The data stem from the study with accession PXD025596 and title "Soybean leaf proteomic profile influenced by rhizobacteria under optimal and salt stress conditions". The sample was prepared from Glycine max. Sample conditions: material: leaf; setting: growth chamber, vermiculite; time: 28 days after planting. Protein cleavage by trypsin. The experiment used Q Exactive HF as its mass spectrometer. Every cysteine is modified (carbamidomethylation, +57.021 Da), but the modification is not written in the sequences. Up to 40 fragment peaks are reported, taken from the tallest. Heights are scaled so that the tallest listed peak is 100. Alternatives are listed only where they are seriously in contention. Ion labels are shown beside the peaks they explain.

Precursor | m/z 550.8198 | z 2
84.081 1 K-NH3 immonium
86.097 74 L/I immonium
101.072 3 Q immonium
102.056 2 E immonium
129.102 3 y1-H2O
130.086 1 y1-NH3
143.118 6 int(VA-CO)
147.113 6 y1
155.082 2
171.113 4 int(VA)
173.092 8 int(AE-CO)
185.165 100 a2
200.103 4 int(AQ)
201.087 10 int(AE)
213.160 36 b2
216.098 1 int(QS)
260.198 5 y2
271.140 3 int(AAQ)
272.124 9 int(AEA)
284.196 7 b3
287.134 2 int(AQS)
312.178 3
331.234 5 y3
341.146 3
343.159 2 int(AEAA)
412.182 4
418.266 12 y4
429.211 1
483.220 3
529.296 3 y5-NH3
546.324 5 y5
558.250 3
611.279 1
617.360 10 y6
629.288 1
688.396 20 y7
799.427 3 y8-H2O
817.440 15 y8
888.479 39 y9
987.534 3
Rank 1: LVAEAAQSALK [99%]
PTMs: none
Mass error: +1.2 ppm
Observed mass: 1099.625 Da
Stretches of unproven order: L1-V2